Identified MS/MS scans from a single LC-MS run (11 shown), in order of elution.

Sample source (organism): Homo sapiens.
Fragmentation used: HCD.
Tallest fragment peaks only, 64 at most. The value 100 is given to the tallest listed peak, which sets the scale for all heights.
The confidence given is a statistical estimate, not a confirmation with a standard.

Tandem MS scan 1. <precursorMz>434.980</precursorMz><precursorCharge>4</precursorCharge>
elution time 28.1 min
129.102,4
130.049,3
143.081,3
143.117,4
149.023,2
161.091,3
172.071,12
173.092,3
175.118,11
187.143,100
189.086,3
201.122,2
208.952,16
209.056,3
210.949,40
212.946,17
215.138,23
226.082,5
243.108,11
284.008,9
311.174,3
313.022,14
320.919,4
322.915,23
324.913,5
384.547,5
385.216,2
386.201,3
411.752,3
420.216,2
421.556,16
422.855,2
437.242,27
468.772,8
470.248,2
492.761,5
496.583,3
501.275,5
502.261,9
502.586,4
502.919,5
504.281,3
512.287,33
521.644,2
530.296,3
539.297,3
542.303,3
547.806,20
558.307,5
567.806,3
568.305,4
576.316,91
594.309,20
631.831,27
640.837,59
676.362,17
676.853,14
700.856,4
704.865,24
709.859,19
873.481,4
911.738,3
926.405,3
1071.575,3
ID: TLNGAEGASNSKLYRR
Confidence: 99%
Close rivals: none close
Peak assignments: y1 (175.118), y6^2 (411.752), y7^2 (468.772), y8^2 (512.287), y9^2 (547.806), y10^2 (576.316), y10^3 (384.547), y11^2 (640.837), y12^2 (676.362), y13^2 (704.865), y13^3 (470.248), b2 (215.138), b4 (386.201), y9-NH3^2 (539.297), y10-NH3^2 (567.806), y11-H2O^2 (631.831), b3-H2O (311.174), a2 (187.143), int NG (172.071), int NGA (243.108), y10-NH3^2+i (568.305)

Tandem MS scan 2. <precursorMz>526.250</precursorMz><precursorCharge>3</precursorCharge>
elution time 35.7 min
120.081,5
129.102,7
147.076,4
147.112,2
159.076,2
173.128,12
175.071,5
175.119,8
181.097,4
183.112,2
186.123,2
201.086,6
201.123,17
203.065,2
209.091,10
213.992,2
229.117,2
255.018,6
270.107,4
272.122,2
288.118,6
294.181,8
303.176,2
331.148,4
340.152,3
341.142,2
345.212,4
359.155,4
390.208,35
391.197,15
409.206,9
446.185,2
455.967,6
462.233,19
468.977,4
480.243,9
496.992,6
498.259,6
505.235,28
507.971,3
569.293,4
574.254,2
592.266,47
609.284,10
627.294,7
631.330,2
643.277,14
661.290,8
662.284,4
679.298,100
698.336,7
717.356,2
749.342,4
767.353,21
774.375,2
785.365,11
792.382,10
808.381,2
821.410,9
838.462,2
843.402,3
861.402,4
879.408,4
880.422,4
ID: EPLSAEASLSSDSQR
Confidence: 99%
Close rivals: none close
Peak assignments: y1 (175.119), y2 (303.176), y3 (390.208), y4 (505.235), y5 (592.266), y6 (679.298), y6^2 (340.152), y7 (792.382), y8 (879.408), b5 (498.259), b6 (627.294), b7 (698.336), b8 (785.365), y5-H2O (574.254), y6-H2O (661.290), y6-H2O^2 (331.148), y7-H2O (774.375), y8-H2O (861.402), b2-H2O (209.091), b4-H2O (409.206), b5-H2O (480.243), b6-H2O (609.284), b8-H2O (767.353), int SS-CO (147.076), int SA (159.076), int LS-CO (173.128), int SS (175.071), int LS-H2O (183.112), int AE (201.086), int LS (201.123), int SD (203.065), int SAE-H2O (270.107), int AEA (272.122), int SAE (288.118), int SAEA (359.155), int PLSAEA (569.293)

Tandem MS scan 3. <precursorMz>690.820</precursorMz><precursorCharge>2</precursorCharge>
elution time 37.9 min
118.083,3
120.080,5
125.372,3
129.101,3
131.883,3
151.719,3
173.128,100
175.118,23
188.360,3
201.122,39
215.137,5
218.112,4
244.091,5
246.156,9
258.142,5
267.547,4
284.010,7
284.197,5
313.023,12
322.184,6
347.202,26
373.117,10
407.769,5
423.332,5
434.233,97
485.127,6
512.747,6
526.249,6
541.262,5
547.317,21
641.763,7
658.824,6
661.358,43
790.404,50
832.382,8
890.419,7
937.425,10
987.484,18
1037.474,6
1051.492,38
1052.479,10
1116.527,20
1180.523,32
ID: SIENM(+15.99)ENISTAR
Confidence: 99%
Close rivals: none close
Peak assignments: y1 (175.118), y2 (246.156), y3 (347.202), y4 (434.233), y5 (547.317), y6 (661.358), y7 (790.404), y8 (937.425), y9 (1051.492), y9^2 (526.249), y10 (1180.523), b2 (201.122), y9-CH4SO (987.484), y10-CH4SO (1116.527), a2 (173.128), p-CH4SO^2 (658.824), int EN (244.091)

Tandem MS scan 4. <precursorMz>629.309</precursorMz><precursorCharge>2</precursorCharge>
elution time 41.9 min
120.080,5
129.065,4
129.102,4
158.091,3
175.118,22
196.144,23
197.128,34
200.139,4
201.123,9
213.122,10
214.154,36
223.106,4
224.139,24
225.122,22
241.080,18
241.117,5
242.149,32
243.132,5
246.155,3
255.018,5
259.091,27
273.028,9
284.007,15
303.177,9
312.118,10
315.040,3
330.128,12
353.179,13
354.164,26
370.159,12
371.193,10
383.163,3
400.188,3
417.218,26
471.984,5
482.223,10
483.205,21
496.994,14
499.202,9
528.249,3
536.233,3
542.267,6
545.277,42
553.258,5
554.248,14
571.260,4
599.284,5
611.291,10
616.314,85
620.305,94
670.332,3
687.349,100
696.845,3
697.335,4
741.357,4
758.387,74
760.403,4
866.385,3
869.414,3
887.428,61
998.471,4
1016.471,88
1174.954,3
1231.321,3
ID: QLEEAAAQNQR
Confidence: 99%
Close rivals: none close
Peak assignments: y1 (175.118), y2 (303.177), y3 (417.218), y4 (545.277), y5 (616.314), y6 (687.349), y7 (758.387), y8 (887.428), y9 (1016.471), b2 (242.149), b3 (371.193), y1-NH3 (158.091), y3-NH3 (400.188), y4-NH3 (528.249), y5-NH3 (599.284), y7-NH3 (741.357), y8-H2O (869.414), b2-H2O (224.139), b2-NH3 (225.122), b3-H2O (353.179), b3-NH3 (354.164), b4-H2O (482.223), b4-NH3 (483.205), b5-H2O (553.258), b5-NH3 (554.248), a2 (214.154), p-H2O^2 (620.305), int EE-H2O (241.080), int LE (243.132), int EE (259.091), int EEA-H2O (312.118), int EEA (330.128)

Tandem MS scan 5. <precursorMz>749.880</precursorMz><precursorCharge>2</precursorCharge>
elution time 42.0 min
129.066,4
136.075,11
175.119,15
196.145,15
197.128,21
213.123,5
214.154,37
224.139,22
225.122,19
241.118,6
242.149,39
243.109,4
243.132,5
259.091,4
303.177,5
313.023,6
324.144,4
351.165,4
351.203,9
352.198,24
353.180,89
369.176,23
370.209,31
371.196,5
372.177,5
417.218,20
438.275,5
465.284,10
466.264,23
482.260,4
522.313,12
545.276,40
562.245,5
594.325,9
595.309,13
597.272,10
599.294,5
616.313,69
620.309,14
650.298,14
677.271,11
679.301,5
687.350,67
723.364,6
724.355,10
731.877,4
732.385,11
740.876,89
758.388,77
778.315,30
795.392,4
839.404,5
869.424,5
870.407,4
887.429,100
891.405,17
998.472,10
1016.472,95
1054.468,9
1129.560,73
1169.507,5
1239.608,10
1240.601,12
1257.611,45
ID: QLQLEEAAAQNQR
Confidence: 99%
Close rivals: none close
Peak assignments: y1 (175.119), y2 (303.177), y3 (417.218), y4 (545.276), y5 (616.313), y6 (687.350), y7 (758.388), y8 (887.429), y9 (1016.472), y10 (1129.560), y11 (1257.611), b2 (242.149), b3 (370.209), y8-H2O (869.424), y8-NH3 (870.407), y11-H2O (1239.608), y11-H2O^2 (620.309), b2-H2O (224.139), b2-NH3 (225.122), b3-H2O (352.198), b3-NH3 (353.180), b4-H2O (465.284), b4-NH3 (466.264), b5-H2O (594.325), b5-NH3 (595.309), b6-H2O (723.364), b6-NH3 (724.355), b7-NH3 (795.392), a2 (214.154), p-H2O^2 (740.876), int QN (243.109), int LE (243.132), int EE (259.091), int LEE (372.177), y11-H2O+i (1240.601)

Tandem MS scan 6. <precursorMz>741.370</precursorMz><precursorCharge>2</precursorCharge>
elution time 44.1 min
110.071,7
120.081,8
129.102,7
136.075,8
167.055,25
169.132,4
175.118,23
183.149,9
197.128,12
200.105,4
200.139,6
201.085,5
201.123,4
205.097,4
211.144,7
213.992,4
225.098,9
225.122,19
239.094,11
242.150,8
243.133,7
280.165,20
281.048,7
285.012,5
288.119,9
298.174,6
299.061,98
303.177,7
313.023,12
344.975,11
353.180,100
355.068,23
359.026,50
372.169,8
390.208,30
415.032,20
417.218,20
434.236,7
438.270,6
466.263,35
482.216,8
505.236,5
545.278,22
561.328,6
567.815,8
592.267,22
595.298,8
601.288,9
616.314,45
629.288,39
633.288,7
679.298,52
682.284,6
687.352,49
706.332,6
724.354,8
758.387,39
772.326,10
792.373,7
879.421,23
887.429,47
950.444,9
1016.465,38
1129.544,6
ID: (-17.03)-QLQLEEAAAQNQR
Confidence: 99%
Close rivals: none close
Peak assignments: y1 (175.118), y2 (303.177), y3 (417.218), y4 (545.278), y5 (616.314), y6 (687.352), y7 (758.387), y8 (887.429), y9 (1016.465), y10 (1129.544), b2 (225.122), b3 (353.180), b4 (466.263), b6 (724.354), b6-H2O (706.332), a2 (197.128), a4 (438.270), int EA (201.085), int LQ (242.150), int LE (243.133)

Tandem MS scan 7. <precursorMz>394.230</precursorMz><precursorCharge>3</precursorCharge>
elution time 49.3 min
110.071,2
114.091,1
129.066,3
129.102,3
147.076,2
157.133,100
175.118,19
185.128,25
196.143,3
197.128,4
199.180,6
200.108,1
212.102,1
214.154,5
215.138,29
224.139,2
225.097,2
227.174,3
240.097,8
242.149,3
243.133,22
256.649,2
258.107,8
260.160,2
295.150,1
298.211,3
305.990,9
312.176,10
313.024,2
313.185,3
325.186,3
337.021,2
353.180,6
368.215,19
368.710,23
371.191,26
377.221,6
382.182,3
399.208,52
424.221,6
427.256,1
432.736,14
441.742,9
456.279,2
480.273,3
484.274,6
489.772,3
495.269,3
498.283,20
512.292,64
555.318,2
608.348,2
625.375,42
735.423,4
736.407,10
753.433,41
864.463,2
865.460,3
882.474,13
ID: AILEQILSHR isolated at M+1
Confidence: 90%
Close rivals: none close
Peak assignments: y1 (175.118), y2 (312.176), y3 (399.208), y3^2 (200.108), y4 (512.292), y4^2 (256.649), y5 (625.375), y6 (753.433), y6^2 (377.221), y7 (882.474), y7^2 (441.742), y8^2 (498.283), b2 (185.128), b3 (298.211), b4 (427.256), y2-NH3 (295.150), y3-NH3 (382.182), y4-NH3 (495.269), y5-NH3 (608.348), y6-H2O (735.423), y6-NH3 (736.407), y6-H2O^2 (368.215), y6-NH3^2 (368.710), y7-H2O (864.463), y7-H2O^2 (432.736), y8-NH3^2 (489.772), a2 (157.133), int IL-CO (199.180), int QI-CO (214.154), int LE-CO (215.138), int SH (225.097), int IL (227.174), int EQ-H2O (240.097), int QI (242.149), int LE (243.133), int EQ (258.107), int LEQ-H2O (353.180), int LEQ (371.191), int ILEQ (484.274), imm H (110.071), y7-H2O+i (865.460)

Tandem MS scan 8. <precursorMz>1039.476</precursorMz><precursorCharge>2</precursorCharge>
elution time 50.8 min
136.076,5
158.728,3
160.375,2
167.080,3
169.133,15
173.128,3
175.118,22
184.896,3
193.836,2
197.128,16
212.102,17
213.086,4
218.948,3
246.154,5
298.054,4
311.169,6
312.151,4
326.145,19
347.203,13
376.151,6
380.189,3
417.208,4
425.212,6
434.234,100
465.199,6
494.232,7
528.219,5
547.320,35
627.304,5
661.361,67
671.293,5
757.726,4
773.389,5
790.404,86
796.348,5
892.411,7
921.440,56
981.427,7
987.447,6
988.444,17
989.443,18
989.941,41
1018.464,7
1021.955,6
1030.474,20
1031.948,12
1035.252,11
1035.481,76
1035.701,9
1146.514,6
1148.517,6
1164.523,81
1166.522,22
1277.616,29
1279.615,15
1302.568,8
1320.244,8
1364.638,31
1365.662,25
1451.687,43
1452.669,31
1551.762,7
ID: (+42.01)-PNNC(+57.02)VSSIENMENISTAR
Confidence: 90%
Close rivals: none close
Peak assignments: y1 (175.118), y2 (246.154), y3 (347.203), y4 (434.234), y5 (547.320), y6 (661.361), y7 (790.404), y8 (921.440), y9 (1035.481), y10 (1164.523), y11 (1277.616), y12 (1364.638), y13 (1451.687), y4-NH3 (417.208), y7-NH3 (773.389), y9-NH3 (1018.464), y10-H2O (1146.514), p-H2O^2 (1030.474)

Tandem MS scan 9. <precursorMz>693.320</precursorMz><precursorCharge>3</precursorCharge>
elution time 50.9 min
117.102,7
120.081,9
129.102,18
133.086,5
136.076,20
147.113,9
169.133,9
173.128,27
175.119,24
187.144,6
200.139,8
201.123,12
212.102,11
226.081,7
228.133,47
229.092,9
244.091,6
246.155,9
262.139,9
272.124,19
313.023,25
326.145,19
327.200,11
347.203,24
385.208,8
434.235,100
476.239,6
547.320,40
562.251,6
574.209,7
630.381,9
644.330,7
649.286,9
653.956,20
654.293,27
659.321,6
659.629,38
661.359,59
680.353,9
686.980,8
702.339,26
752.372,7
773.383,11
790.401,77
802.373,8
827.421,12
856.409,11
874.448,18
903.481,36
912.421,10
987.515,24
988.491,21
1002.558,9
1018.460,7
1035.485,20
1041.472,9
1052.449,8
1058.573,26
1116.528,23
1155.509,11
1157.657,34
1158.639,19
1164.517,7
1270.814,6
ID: (+42.01)-PNNC(+57.02)VSSIENMENISTAR
Confidence: 90%
Close rivals: none close
Peak assignments: y1 (175.119), y2 (246.155), y3 (347.203), y4 (434.235), y5 (547.320), y6 (661.359), y7 (790.401), y9 (1035.485), y10 (1164.517), y6-NH3 (644.330), y7-NH3 (773.383), y9-NH3 (1018.460)

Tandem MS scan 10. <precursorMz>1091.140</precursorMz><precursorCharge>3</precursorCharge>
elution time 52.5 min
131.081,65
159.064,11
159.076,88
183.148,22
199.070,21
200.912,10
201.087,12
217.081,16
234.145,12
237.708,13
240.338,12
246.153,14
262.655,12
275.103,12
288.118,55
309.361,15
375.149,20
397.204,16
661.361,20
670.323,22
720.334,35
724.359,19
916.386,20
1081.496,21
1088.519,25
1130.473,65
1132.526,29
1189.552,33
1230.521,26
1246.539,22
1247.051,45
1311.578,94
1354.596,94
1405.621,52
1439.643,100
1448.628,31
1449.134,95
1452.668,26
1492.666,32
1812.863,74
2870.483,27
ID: SAESSTSEDN(+0.98)SPEHPYLPLVTDEDSWYSK
Confidence: 99%
Close rivals: none close
Peak assignments: y2 (234.145), y3 (397.204), y5 (670.323), y9 (1130.473), y12 (1439.643), y12^2 (720.334), y15 (1812.863), y18^2 (1088.519), y20^2 (1189.552), y21^2 (1247.051), y22^2 (1311.578), y24^2 (1405.621), y25^2 (1449.134), y26^2 (1492.666), b2 (159.076), b3 (288.118), b4 (375.149), a2 (131.081), int ES-H2O (199.070), int AE (201.087), int ES (217.081)

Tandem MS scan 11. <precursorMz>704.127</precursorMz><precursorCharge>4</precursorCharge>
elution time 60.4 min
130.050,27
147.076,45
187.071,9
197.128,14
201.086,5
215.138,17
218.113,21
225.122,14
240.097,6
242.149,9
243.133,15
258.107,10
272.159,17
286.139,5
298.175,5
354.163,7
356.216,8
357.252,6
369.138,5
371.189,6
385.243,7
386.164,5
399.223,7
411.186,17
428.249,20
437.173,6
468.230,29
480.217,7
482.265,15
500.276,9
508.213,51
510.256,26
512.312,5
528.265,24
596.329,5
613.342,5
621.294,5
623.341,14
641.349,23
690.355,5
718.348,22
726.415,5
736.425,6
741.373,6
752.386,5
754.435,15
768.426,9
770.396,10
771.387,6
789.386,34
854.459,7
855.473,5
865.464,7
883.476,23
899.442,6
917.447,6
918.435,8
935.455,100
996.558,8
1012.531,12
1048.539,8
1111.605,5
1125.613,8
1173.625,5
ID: ELEGVILELQEQLTGLIPSDHAPLAQ
Confidence: 90%
Close rivals: none close
Peak assignments: y1 (147.076), y2 (218.113), y4 (428.249), y9 (935.455), y9^2 (468.230), y10 (1048.539), b2 (243.133), b5 (528.265), b6 (641.349), b7 (754.435), b8 (883.476), b9 (996.558), y1-NH3 (130.050), y2-NH3 (201.086), y5-NH3 (482.265), y9-H2O (917.447), y9-NH3 (918.435), b2-H2O (225.122), b3-H2O (354.163), b4-H2O (411.186), b5-H2O (510.256), b6-H2O (623.341), b7-H2O (736.425), b8-H2O (865.464), a2 (215.138), int EG (187.071), int QE-H2O (240.097), int LQ (242.149), int QE (258.107), int LTG (272.159), int EGV (286.139), int IPS (298.175), int ILE (356.216), int ELQ (371.189), int LTGL (385.243), int QEQ (386.164), int LEGV (399.223), int PSDH (437.173), int PSDHA (508.213)